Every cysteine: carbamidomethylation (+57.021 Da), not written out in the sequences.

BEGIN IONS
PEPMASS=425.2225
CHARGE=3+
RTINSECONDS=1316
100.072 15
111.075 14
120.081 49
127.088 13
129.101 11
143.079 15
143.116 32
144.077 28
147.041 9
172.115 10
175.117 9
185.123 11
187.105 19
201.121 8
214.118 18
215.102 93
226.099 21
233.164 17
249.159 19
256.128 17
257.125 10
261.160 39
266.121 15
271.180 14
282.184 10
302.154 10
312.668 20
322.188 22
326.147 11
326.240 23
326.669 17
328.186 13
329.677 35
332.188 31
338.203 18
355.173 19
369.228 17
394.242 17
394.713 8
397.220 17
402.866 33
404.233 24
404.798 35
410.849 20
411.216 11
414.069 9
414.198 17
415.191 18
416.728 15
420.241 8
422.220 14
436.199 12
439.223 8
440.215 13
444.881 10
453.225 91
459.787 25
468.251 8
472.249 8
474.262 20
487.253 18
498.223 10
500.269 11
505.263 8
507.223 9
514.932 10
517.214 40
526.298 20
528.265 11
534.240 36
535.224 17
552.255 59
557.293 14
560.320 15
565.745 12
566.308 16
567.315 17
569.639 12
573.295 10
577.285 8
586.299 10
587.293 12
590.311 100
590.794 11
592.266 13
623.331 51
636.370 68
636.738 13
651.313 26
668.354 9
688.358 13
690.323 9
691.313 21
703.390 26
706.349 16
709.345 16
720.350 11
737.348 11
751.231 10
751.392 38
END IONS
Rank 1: QHATNVGIMFR, 99%
Modified residues: none; Elemental formula: C55H88N18O15S; Intensity explained: 23%; Taxon: Homo sapiens; Order taken from the database: A3-N5
Matched peaks: 175.117 is y_1+, 322.188 is y_2+, 453.225 is y_3+, 566.308 is y_4+, 623.331 is y_5+, 573.295 is y_10++, 266.121 is b_2+, 552.255 is b_5+, 651.313 is b_6+, 411.216 is b_8++, 436.199 is y_3-NH3+, 534.240 is b_5-H2O+, 535.224 is b_5-NH3+, 690.323 is b_7-H2O+, 691.313 is b_7-NH3+, 302.154 is int(GIM), 120.081 is imm F

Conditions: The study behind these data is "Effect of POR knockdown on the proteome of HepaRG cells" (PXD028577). The sample analysed here came from Homo sapiens. Sample details: strain: HepaRG; material: differentiated HepaRG cells. Digestion: trypsin. What were the spectra measured on? 6550 iFunnel Q-TOF LC/MS.